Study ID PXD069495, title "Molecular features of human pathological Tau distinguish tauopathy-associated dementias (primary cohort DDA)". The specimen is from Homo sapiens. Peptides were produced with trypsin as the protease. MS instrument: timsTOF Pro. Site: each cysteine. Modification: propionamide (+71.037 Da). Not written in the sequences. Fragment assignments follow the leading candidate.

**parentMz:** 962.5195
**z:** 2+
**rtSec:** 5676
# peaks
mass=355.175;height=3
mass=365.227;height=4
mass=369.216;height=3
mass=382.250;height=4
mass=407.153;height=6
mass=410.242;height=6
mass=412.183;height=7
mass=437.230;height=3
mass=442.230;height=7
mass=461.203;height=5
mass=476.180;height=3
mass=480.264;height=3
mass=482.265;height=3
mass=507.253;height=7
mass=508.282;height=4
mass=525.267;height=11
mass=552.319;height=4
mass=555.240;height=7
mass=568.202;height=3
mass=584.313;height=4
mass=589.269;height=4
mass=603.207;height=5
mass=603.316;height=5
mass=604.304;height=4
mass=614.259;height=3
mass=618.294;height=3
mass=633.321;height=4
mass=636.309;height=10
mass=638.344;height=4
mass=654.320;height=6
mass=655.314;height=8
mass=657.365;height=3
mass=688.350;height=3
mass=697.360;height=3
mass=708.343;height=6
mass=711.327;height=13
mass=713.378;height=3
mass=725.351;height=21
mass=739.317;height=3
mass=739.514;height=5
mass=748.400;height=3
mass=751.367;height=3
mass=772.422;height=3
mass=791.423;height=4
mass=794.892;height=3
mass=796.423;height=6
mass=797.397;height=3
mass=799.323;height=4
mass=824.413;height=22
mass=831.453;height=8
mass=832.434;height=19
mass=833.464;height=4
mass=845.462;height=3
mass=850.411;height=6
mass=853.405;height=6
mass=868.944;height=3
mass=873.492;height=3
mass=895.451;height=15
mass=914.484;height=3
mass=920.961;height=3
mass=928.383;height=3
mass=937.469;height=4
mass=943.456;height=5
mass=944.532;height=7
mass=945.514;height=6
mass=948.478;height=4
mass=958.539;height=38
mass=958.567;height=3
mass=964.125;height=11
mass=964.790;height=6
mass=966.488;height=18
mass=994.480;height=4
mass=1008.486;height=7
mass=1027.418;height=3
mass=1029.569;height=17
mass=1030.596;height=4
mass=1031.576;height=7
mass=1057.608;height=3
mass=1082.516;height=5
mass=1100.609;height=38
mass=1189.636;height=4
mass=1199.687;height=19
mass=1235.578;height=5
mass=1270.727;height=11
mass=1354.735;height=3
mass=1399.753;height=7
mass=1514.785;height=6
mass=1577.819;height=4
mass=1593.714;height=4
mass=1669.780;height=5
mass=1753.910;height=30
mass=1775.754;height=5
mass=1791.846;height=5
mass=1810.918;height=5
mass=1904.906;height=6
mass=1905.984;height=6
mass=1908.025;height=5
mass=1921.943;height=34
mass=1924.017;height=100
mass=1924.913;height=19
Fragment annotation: y_6 748.40; y_8 +PL 958.54; y_9 +A 1029.57; y_10 +A 1100.61; y_11 +V 1199.69; y_12 +A 1270.73; y_13 +E 1399.75; y_14 +D 1514.79; y_17 +PAA 1753.91; y_18 +G 1810.92; b_5 410.24; b_6 +D 525.27; b_7 +E 654.32; b_8 +A 725.35; b_9 +V 824.41; b_10 +A 895.45; b_11 +A 966.49; y_17-NH3^2+ 868.94; b_6-H2O 507.25; b_7-H2O 636.31; b_11-H2O 948.48; a_9 796.42; precursor 1924.02; internal-VETM 461.20; internal-PAADEA 555.24
Suggested sequence: LGPAADEAVAAPLVETMLR
Confidence: 99%
Theoretical neutral mass: 1923.0135 Da; Precursor error: +5.7 ppm; Intensity explained: 51%; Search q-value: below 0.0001; Source protein: Carnosine synthase 1 (CARNS1, A5YM72); Protein positions: 366-384; Organism: Homo sapiens; Observed mass: 1923.024 Da; Residues the ladder does not order: P3-A5, P12-L13, V14-R19